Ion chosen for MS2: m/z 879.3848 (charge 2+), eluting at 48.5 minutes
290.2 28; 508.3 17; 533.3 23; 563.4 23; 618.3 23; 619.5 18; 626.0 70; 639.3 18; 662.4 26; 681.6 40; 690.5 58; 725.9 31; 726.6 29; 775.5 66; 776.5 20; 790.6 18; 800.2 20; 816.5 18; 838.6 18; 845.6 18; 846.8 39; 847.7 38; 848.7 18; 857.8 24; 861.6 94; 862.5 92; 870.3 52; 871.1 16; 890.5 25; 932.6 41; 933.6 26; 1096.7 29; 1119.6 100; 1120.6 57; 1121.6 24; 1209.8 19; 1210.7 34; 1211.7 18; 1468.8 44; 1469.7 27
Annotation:
mz,ion
533.3,y4
662.4,y5 +E
775.5,y6 +I
890.5,y7 +D
1119.6,y10 +GGD
626.0,y11^2 +M
690.5,y12^2 +E
725.9,y13^2 +A
508.3,b5
639.3,b6 +M
1096.7,b11
1468.8,b14 +EKD
681.6,y12-H2O^2
290.2,y2 or b3-H2O
870.3,parent-H2O^2
776.5,y6+i
1120.6,y10+i
1469.7,b14+i
Rank 1: (-17.03)-QPVAEMGGDDIEKDDR
Estimated probability: 0.99
Modified residues: cyclisation to pyroglutamate on the N-terminus | Elemental formula: C71H112N20O30S | Calculated monoisotopic mass: 1756.7574 Da | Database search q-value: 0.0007 | Protein: DUF3160 domain-containing protein (SAMN02745229_03167, A0A1M6BJ46) | Residues: 544-559 | Species: Butyrivibrio fibrisolvens | Observed mass: 1756.755 Da | Stretches of unproven order: Q1-V3, G7-D9, K13-D14, D15-R16

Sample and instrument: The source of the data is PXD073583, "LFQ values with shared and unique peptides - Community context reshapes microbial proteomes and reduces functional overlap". Synthetic consortia of gut-derived bacteria were grown as single cultures, pairwise cultures and four-member communities in YCFA medium with wheat straw fiber or fructose as the carbon source. Proteomes of cell pellets and supernatants were profiled to test how community partners, versus carbon source, shape each species' protein abundance and functional overlap. Recorded for this sample: medium: YCFA medium. For digestion, trypsin was used. Tandem mass spectra were obtained by CID. Expect fragment mass errors of up to 0.5 m/z.